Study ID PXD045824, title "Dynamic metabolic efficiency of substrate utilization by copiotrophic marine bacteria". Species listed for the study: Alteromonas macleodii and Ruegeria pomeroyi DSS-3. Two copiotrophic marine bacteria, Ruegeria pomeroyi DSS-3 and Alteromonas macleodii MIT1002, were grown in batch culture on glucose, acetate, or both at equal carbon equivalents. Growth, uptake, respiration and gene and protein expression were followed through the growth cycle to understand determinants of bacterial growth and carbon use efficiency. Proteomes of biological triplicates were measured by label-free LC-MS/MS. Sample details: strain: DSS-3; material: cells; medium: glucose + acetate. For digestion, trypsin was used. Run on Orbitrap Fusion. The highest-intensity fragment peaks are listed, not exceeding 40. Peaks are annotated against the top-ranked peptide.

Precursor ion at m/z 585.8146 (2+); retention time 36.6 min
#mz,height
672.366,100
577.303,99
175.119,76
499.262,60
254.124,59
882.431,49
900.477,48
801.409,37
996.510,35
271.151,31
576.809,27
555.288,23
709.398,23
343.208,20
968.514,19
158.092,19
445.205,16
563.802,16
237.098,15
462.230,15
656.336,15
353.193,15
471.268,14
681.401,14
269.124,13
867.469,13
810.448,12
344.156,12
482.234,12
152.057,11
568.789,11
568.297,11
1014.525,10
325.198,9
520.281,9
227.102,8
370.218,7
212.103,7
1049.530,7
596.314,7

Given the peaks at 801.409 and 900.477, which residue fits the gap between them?
Observed 99.068, residue mass 99.068, matched to valine (V).

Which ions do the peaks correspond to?
| m/z | ion |
|---|---|
| 672.366 | y(6) |
| 577.303 | prec-NH3^2 |
| 175.119 | y(1) |
| 499.262 | b(4) |
| 254.124 | b(2)-NH3 |
| 900.477 | y(8) |
| 801.409 | y(7) |
| 996.510 | b(9) |
| 271.151 | b(2) |
| 576.809 | prec-H2O^2 |
| 709.398 | b(6) |
| 968.514 | a(9) |
| 158.092 | y(1)-NH3 |
| 445.205 | y(4)-NH3 |
| 462.230 | y(4) |
| 353.193 | b(3)-NH3 |
| 471.268 | a(4) |
| 681.401 | a(6) |
| 867.469 | b(8) |
| 810.448 | b(7) |
| 344.156 | y(3)-NH3 |
| 482.234 | b(4)-NH3 |
| 520.281 | y(9)-NH3^2 |
| 227.102 | internal EP |
| 370.218 | b(3) |
| 596.314 | b(5) |

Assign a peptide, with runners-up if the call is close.
1. NRVEPITGER, probability 99%
Likely interfering peptide: ASQPETPDAPR [z=2] - y(3) 343.208, y(5) 555.288, y(6) 656.336, y(8) 882.431